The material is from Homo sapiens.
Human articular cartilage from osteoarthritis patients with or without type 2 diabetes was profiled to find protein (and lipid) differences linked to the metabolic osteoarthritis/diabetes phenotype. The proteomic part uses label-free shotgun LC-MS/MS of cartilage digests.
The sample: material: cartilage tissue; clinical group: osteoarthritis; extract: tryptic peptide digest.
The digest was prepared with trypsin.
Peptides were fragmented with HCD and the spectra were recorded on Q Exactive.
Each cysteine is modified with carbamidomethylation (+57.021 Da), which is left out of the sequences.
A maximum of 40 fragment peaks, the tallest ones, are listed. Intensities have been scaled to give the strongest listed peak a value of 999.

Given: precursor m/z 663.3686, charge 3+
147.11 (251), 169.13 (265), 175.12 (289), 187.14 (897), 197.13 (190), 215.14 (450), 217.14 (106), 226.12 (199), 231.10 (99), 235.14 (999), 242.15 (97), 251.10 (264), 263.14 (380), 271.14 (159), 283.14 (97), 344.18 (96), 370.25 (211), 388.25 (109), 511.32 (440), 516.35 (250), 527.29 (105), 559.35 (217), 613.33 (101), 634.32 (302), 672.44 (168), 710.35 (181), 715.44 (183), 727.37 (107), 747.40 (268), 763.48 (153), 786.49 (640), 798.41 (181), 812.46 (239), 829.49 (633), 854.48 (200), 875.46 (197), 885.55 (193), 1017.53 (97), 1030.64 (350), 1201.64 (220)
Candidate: YVNKEIQNAVNGVK[+43.0058]QIK [moderate]
Measured neutral mass: 1987.084 Da
Ions assigned:
147.11 y1+
235.14 a2+
263.14 b2+
271.14 internal VNG
370.25 y3-H2O+
388.25 y3+
559.35 y4+
634.32 b5+
715.44 y6+
747.40 b6+
812.46 y7-NH3+
829.49 y7+
854.48 y15-H2O++
875.46 b7+